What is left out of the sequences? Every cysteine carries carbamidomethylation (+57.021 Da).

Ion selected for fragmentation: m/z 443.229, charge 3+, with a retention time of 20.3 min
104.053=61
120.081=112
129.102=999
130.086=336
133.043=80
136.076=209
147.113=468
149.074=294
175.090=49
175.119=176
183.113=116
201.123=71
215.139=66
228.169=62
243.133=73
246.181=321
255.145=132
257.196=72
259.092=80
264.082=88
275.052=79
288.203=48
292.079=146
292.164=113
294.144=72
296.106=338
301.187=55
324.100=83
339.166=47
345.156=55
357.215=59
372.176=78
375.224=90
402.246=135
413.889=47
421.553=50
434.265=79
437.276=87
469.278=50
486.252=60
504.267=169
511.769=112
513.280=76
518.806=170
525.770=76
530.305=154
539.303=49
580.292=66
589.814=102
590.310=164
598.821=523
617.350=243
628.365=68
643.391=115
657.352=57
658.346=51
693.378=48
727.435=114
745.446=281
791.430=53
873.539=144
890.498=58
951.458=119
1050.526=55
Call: MCYKKLEEVK (firm)
Molecular formula: C58H98N14O17S2
Calculated monoisotopic mass: 1326.6676 Da
Explained intensity: 68%
Bond coverage: 9 of 9
Precursor neutral mass: 1326.665 Da
Residues the ladder does not order: none
Fragment ions: Imm-M 104.053; y1-18 129.102; y1-17 130.086; Imm-C(cam) 133.043; Imm-Y 136.076; y1 147.113; int(LE-28) 215.139; y2-18 228.169; int(LE) 243.133; y2 246.181; int(KK) 257.196; int(EE) 259.092; a2 264.082; b2 292.079; int(YK) 292.164; int(CY-28) 296.106; int(CY) 324.100; y3-18 357.215; int(LEE) 372.176; y3 375.224; y7^2 437.276; y4-18 486.252; y4 504.267; y8^2 518.806; int(CYKK) 580.292; y9-18^2 589.814; y9-17^2 590.310; y9^2 598.821; y5 617.350; y6-18 727.435; y6 745.446; y7 873.539

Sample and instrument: The sample: run type: standard. Frag. method: HCD. Material: synthetic peptides.